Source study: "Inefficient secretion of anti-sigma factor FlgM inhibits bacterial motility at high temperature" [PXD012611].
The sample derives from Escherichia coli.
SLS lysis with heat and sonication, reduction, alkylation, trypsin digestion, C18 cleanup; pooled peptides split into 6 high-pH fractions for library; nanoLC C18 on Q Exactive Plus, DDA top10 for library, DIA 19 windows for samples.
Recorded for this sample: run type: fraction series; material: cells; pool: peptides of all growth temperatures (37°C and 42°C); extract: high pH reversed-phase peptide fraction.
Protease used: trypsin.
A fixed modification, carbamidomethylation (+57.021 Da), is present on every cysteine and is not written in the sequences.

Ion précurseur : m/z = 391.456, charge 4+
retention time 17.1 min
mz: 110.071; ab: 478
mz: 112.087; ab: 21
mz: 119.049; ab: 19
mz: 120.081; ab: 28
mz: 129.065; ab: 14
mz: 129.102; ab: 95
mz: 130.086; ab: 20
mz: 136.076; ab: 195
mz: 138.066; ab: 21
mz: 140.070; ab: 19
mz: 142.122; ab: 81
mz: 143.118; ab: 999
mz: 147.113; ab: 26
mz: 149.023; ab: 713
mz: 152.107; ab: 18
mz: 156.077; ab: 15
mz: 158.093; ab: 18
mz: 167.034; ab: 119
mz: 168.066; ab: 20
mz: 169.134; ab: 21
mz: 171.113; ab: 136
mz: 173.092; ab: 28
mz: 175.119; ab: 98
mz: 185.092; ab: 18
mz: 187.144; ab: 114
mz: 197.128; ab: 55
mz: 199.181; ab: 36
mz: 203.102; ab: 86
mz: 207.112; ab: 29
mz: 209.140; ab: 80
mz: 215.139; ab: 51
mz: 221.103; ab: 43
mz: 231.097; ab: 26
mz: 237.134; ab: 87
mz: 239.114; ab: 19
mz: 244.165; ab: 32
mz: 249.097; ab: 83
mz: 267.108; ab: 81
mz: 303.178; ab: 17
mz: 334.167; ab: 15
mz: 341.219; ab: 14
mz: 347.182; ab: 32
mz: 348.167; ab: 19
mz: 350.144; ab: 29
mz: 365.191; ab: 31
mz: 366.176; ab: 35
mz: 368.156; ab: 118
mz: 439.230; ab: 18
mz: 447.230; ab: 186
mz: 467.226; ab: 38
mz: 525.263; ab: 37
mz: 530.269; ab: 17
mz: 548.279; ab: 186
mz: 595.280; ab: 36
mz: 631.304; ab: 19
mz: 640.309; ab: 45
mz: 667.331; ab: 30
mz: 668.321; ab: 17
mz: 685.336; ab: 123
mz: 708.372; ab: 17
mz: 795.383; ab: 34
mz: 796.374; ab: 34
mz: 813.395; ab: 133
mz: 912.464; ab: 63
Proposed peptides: {"GLITEHVQHTGSQR": "99%"}
Molecular formula: C65H107N23O22
Theoretical neutral mass: 1561.7961 Da
Explained intensity: 68%
Backbone bonds with an ion: 10 of 13
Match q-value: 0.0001
Taxon: Escherichia coli
Stretches of unproven order: G1-L2, T4-E5, G11-S12
Ions assigned: 175.12 [y(1)], 303.18 [y(2)], 447.23 [y(4)], 548.28 [y(5)], 685.34 [y(6)], 813.40 [y(7)], 912.46 [y(8)], 525.26 [y(9)(2+)], 640.31 [y(11)(2+)], 171.11 [b(2)], 158.09 [y(1)-NH3], 530.27 [y(5)-H2O], 667.33 [y(6)-H2O], 334.17 [y(6)-H2O(2+)], 795.38 [y(7)-H2O], 796.37 [y(7)-NH3], 631.30 [y(11)-H2O(2+)], 143.12 [a(2)], 187.14 [IT-CO internal], 197.13 [IT-H2O internal], 203.10 [TE-CO internal], 209.14 [HV-CO internal], 215.14 [IT internal], 221.10 [HT-H2O internal], 231.10 [TE internal], 237.13 [HV internal], 239.11 [HT internal], 249.10 [EH-H2O internal], 267.11 [EH internal], 348.17 [EHV-H2O internal], 350.14 [TEH-H2O internal], 365.19 [HVQ internal], 366.18 [EHV internal], 368.16 [TEH internal], 467.23 [TEHV internal], 110.07 [immonium H], 112.09 [immonium R-NH3]